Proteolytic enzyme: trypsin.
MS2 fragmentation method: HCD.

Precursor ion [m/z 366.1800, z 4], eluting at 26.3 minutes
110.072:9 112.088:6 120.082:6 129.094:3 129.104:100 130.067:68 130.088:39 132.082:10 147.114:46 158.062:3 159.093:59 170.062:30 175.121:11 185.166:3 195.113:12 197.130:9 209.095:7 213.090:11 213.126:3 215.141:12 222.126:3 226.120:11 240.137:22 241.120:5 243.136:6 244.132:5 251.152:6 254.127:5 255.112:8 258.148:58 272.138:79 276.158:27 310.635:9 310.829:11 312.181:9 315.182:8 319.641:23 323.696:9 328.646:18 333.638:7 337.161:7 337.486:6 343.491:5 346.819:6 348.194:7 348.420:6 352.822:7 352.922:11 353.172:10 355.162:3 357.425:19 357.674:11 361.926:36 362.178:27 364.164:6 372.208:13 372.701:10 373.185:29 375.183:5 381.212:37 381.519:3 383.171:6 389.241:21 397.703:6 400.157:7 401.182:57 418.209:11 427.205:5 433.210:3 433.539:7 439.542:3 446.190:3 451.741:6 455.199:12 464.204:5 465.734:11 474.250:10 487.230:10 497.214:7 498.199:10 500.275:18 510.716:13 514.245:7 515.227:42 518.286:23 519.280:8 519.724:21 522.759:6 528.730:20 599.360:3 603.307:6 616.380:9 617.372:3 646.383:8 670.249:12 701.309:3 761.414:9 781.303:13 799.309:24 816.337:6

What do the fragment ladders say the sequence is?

Given a precursor m/z of 366.1800 and a charge of 4+, the neutral mass equals 1460.691 Da.

y fragments, read from the C-terminus, starting with one water and one proton (19.018):
y1 147.114: +128.096 = K
y2 276.158: +129.044 = E
y3 389.241: +113.083 = L/I
y4 518.286: +129.045 = E
y5 646.383: +128.097 = K
y6 761.414: +115.031 = D
Gap from the last y ion to MH+: 700.28 = unidentified residues

The b series is read from the N-terminus and starts from a proton (1.007):
b2 272.138: +271.131 = a gap that could be D + R
b3 401.182: +129.044 = E
b4 515.227: +114.045 = N
b5 701.309: +186.082 = W
b6 816.337: +115.028 = D

These singly charged ions give only part of the sequence: {271.131}ENWDKELEK. L is written for L/I.

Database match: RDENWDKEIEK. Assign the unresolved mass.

RD accounts for the 271.131 gap (calc. 271.128).
Total: 1460.690 Da calculated, 1460.691 Da from the precursor.

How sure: near certain, 99%
Ions assigned:
* 112.088 = R-NH3 immonium
* 129.104 = y1-H2O
* 130.067 = y2-NH3++
* 130.088 = y1-NH3
* 147.114 = y1
* 159.093 = W immonium
* 215.141 = EI-CO internal
* 243.136 = EI internal
* 244.132 = DK internal
* 254.127 = b2-H2O
* 255.112 = b2-NH3
* 258.148 = y2-H2O
* 272.138 = b2
* 276.158 = y2
* 315.182 = y5-NH3++
* 323.696 = y5++
* 361.926 = parent-NH3++++
* 362.178 = parent-NH3++++ isotope
* 372.208 = y6-H2O++
* 372.701 = y6-NH3++
* 373.185 = a3
* 381.212 = y6++
* 383.171 = b3-H2O
* 389.241 = y3
* 400.157 = b6-NH3++
* 401.182 = b3
* 464.204 = b7-NH3++
* 465.734 = y7-NH3++
* 474.250 = y7++
* 487.230 = a4
* 497.214 = b4-H2O
* 498.199 = b4-NH3
* 500.275 = y4-H2O
* 515.227 = b4
* 518.286 = y4
* 522.759 = y8-NH3++
* 528.730 = b8-NH3++
* 646.383 = y5
* 701.309 = b5
* 761.414 = y6
* 799.309 = b6-NH3
* 816.337 = b6